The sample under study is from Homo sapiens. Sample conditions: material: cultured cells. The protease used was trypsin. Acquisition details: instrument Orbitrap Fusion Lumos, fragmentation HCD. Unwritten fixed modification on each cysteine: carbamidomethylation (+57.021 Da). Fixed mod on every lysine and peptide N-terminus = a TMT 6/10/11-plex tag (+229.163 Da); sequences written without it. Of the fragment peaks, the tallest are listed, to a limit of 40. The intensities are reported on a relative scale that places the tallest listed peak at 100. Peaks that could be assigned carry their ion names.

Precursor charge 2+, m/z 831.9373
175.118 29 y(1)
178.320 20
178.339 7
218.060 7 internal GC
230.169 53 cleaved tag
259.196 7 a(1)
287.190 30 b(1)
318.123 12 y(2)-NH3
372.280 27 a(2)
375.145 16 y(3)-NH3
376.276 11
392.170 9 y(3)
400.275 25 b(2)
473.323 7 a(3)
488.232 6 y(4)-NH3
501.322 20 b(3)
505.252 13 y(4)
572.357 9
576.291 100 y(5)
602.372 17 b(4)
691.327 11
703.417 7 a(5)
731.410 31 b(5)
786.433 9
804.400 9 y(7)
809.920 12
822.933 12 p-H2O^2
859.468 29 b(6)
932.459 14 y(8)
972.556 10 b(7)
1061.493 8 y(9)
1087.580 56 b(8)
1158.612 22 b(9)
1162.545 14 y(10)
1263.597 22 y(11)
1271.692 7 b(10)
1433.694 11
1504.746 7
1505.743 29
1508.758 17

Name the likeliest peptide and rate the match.
GITTEQLDALGCR
Match probability: 0.99